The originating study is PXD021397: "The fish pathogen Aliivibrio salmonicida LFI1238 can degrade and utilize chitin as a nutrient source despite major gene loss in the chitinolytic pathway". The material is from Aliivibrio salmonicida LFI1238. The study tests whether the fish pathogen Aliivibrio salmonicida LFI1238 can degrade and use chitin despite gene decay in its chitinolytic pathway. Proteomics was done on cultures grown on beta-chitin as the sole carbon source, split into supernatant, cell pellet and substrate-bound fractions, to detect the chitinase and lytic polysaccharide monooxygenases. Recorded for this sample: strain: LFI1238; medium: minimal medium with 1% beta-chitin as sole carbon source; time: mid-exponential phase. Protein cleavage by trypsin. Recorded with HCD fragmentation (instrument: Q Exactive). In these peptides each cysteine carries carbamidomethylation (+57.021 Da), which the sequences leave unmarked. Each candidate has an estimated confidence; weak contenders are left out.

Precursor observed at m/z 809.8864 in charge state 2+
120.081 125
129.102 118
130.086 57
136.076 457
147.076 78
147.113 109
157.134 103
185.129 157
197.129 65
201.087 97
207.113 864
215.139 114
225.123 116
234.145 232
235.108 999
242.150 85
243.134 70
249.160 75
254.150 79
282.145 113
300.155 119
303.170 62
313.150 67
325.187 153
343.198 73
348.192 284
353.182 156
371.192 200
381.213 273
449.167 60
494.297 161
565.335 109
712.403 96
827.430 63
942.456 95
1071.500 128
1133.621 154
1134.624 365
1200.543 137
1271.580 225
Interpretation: AYIAEEDDFALFSK, 99%
Molecular formula: C75H107N15O25
Error: +1.2 ppm
Share of listed intensity explained: 70%
Protein: Multifunctional fusion protein (msrA, B6EQ87)
Taxon: Aliivibrio salmonicida
Order not shown by the fragments: A1-Y2
Explained peaks:
120.081 imm F
129.102 y1-H2O
130.086 y1-NH3
136.076 imm Y
147.113 y1
157.134 IA-CO internal
185.129 IA internal
201.087 AE internal
207.113 a2
234.145 y2
235.108 b2
348.192 b3
381.213 y3
449.167 DDFA internal
494.297 y4
565.335 y5
712.403 y6
827.430 y7
942.456 y8
1071.500 y9
1200.543 y10
1271.580 y11